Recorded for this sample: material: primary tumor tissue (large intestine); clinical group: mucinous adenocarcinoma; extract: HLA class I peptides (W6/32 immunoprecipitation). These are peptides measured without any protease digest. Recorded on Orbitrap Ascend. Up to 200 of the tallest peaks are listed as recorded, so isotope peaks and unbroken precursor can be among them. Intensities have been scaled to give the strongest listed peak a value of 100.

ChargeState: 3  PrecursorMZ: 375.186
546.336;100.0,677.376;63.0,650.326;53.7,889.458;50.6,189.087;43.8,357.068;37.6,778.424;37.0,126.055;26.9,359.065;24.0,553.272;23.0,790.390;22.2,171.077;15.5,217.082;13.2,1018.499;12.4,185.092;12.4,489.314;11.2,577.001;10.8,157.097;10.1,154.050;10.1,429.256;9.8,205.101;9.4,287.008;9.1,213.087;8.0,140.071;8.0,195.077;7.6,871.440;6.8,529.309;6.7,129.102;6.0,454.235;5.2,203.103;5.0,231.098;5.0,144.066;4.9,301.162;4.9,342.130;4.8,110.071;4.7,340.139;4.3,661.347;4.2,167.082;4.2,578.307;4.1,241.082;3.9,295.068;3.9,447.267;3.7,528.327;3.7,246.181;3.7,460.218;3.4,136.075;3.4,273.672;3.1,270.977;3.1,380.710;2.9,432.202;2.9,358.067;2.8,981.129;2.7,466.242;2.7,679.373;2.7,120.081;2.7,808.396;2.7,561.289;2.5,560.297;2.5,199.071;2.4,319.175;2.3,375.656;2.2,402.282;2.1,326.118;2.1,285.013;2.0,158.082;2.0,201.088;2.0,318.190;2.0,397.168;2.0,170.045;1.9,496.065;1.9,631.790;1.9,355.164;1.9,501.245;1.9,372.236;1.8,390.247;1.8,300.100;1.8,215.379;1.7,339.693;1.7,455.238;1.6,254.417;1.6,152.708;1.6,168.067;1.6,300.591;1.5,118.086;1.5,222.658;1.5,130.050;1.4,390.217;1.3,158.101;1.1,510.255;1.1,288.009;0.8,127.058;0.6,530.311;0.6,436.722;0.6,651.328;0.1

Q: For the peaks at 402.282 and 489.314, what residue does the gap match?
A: The step is 87.032; serine (S) has residue mass 87.032 and matches it.

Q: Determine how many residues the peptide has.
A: 10 residues in total.

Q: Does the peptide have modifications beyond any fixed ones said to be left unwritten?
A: No, none to report.

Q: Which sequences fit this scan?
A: SEETMGSRKV, probability 0.99

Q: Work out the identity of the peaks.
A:
118.086  y1
189.087  a2
199.071  b2-H2O
203.103  int(ET-CO)
213.087  int(ET-H2O)
217.082  b2
231.098  int(ET)
246.181  y2
273.672  y5++
301.162  int(GSR)
372.236  int(SRK)
380.710  y7-H2O++
402.282  y3
429.256  int(GSRK)
432.202  int(MGSR)
454.235  y8++
489.314  y4
528.327  y5-H2O
529.309  y5-NH3
530.311  y5-NH3 M+1
546.336  y5
677.376  y6
778.424  y7
889.458  y8-H2O
1018.499  y9-H2O

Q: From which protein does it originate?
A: ATP-dependent RNA helicase DDX18 (DDX18, Q9NVP1), residues 44 to 53.